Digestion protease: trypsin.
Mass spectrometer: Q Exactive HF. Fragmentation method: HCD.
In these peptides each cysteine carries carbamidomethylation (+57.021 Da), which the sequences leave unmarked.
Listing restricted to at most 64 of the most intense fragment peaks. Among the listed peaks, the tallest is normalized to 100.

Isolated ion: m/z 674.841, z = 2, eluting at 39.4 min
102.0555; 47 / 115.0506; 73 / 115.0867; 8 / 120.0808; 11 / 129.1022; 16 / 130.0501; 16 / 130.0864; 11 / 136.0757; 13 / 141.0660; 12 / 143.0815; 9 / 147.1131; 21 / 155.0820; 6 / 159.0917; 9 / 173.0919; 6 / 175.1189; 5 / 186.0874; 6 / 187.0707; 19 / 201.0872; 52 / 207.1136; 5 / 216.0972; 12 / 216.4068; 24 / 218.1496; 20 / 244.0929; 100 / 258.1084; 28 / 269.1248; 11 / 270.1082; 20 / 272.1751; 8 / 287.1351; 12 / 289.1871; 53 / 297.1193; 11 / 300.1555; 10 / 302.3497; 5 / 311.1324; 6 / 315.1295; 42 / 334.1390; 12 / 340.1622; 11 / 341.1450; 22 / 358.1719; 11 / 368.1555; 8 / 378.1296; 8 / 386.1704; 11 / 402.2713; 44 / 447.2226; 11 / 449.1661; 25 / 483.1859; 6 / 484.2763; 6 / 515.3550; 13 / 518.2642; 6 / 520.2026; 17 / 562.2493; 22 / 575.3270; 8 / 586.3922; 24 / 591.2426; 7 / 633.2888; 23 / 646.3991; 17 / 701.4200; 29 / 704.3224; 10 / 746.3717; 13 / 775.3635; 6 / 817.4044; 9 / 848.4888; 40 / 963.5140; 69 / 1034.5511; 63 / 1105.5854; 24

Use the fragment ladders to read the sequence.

Converting the precursor at m/z 674.841 (2+) to neutral mass gives 1347.667 Da.

y ladder (C-terminus first), start = water + proton (19.018):
y1 147.1131: +128.0953 = K
y2 218.1496: +71.0365 = A
y3 289.1871: +71.0375 = A
y4 402.2713: +113.0842 = L/I
y5 515.3550: +113.0837 = L/I
y6 586.3922: +71.0372 = A
y7 701.4200: +115.0278 = D
y8 848.4888: +147.0688 = F
y9 963.5140: +115.0252 = D
y10 1034.5511: +71.0371 = A
y11 1105.5854: +71.0343 = A
From the last y ion to the intact peptide (MH+): 243.09 = possibly D + Q, or E + N, or G + W (order not shown)

b series (read from the N-terminus; start 1.007, a proton):
b? 115.0506: +114.0433 = a mass that would fit N, or G + G
b? 244.0929: +129.0423 = E
b? 315.1295: +71.0366 = A
b? 386.1704: +71.0409 = A

The steps fix [114.0433]EAADFDALLAAK, where a mass stands for residues that they leave open. Any L could be I.

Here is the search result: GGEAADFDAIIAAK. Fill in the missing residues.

114.0433 Da is GG, whose residues add up to 114.043.
Total: 1347.667 Da calculated, 1347.667 Da from the precursor.

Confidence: 99%
Matched peaks:
- y1, 147.1131
- y2, 218.1496
- y3, 289.1871
- y4, 402.2713
- y5, 515.3550
- y6, 586.3922
- y7, 701.4200
- y8, 848.4888
- y9, 963.5140
- y10, 1034.5511
- y11, 1105.5854
- b2, 115.0506
- b3, 244.0929
- b4, 315.1295
- b5, 386.1704
- y1-H2O, 129.1022
- y1-NH3, 130.0864
- b4-H2O, 297.1193
- b5-H2O, 368.1555
- b6-H2O, 483.1859
- a3, 216.0972
- a4, 287.1351
- a5, 358.1719
- AA-CO internal, 115.0867
- AA internal, 143.0815
- EA-CO internal, 173.0919
- GE internal, 187.0707
- EA internal, 201.0872
- GEA internal, 258.1084
- DAI internal, 300.1555
- ADF internal, 334.1390
- DFD internal, 378.1296
- FDAI internal, 447.2226
- ADFD internal, 449.1661
- imm. E, 102.0555
- imm. F, 120.0808